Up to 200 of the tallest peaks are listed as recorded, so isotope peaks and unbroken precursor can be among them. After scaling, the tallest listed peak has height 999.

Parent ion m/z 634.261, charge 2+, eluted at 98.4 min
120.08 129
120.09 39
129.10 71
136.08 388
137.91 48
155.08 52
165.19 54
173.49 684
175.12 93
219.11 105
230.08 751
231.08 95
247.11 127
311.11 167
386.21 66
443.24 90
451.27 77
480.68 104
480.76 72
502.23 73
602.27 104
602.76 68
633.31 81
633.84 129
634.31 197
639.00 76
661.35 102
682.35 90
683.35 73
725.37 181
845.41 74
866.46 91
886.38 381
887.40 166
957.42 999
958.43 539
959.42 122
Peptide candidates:
1. YM(+15.99)AC(+58.01)C(+58.01)LLYR (high)
Mods: oxidation on M2, carboxymethylation on C4 and carboxymethylation on C5
Bond coverage: 5 of 8
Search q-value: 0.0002
Order taken from the database: Y1-M2, C5-L6, L7-Y8
Labelled peaks: 136.08 = Y immonium, 175.12 = y1, 247.11 = b2-CH4SO, 311.11 = b2, 451.27 = y3, 602.27 = precursor-CH4SO²⁺, 725.37 = y5, 886.38 = y6, 887.40 = y6 iso1, 957.42 = y7, 958.43 = y7 iso1

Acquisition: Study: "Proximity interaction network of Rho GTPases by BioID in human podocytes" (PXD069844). The sample was sourced from Homo sapiens. Sample conditions: material: immortalized podocytes, streptavidin pulldown; treatment: BioID bait Rac1; genotype: nucleotide-free mutant. The proteins had been digested by trypsin. The instrument used was Orbitrap Fusion.